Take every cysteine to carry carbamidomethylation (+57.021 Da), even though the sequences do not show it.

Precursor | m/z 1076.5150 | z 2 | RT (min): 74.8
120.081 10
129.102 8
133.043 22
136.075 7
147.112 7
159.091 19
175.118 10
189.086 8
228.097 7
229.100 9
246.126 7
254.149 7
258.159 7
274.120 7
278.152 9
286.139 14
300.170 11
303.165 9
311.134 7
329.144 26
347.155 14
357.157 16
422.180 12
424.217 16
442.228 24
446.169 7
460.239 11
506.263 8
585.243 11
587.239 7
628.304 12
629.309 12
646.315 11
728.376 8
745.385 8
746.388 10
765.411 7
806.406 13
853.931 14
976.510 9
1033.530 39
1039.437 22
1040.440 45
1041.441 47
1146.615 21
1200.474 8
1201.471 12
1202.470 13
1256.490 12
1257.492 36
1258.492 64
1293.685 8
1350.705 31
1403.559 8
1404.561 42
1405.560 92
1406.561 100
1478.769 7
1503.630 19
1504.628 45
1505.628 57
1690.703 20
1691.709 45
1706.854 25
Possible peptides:
- GDLCPMQGFIGGITAQEVMK 99%
Monoisotopic mass: 2151.0163 Da | Precursor error: -0.4 ppm | Share of listed intensity explained: 20% | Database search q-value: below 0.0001 | Source protein: E1 ubiquitin-activating enzyme (LOC116294644, A0A6P8HP33) | Protein positions: 396-415 | Precursor neutral mass: 2151.015 Da | Residues the ladder does not order: G1-L3, P5-M6, G12-I13, T14-Q16, E17-V18
Peak annotations: y10 = 1033.530 | y13 = 1350.705 | y16 = 1706.854 | imm(C(cam)) = 133.043 | y11 = 1146.615 | b3 = 286.139 | y16^2+ = 853.931 | y7 = 806.406 | imm(F) = 120.081 | y9 = 976.510 | y2 = 278.152 | y12 = 1293.685 | y1-H2O = 129.102 | y4 = 506.263 | y1 = 147.112 | b4 = 446.169 | y14 = 1478.769

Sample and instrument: Organism of origin: Actinia fragacea. Sample details: material: nematocysts; extract: SDT buffer protein extract, trypsin digest. Proteins were digested with trypsin. Recorded on Q Exactive HF.